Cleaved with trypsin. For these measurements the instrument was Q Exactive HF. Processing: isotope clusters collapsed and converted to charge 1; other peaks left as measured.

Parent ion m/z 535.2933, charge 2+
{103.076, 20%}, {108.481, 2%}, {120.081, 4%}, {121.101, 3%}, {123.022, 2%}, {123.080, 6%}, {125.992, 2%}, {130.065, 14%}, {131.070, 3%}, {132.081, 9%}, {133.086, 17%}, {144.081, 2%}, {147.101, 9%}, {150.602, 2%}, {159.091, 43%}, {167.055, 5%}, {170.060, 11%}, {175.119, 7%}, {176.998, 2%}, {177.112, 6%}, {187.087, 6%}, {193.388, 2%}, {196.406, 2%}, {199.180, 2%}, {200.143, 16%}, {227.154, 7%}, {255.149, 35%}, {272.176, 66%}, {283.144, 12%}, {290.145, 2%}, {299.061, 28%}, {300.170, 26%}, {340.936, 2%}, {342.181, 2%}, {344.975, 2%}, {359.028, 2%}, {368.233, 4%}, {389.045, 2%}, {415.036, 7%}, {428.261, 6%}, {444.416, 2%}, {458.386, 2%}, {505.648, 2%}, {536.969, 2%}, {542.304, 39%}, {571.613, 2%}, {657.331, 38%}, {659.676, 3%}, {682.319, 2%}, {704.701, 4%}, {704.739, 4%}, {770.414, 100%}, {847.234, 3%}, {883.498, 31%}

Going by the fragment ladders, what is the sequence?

Precursor neutral mass is 1068.572 Da (m/z 535.2933, charge state 2+).

From the C-terminus, the y series, with water plus one proton (19.018) as its origin:
y1 175.119: +156.101 = R
y 428.261: +253.142 = perhaps P + R (order unknown)
y 542.304: +114.043 = N
y 657.331: +115.027 = D
y 770.414: +113.083 = L/I
y 883.498: +113.084 = L/I
Remainder from the last y ion to MH+: 186.08 = W

Putting the steps together: WLLDN<253.142>R. This is not a full sequence. L = Leu or Ile.

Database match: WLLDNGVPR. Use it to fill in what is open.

253.142 = GVP (calculated 253.143)
Whole peptide: calculated 1068.572 Da, measured 1068.572.

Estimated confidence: 0.99
Assignments:
| m/z | ion |
|---|---|
| 770.414 | y7 |
| 159.091 | imm(W) |
| 542.304 | y5 |
| 657.331 | y6 |
| 883.498 | y8 |
| 300.170 | b2 |
| 175.119 | y1 |
| 428.261 | y4 |
| 682.319 | b6-NH3 |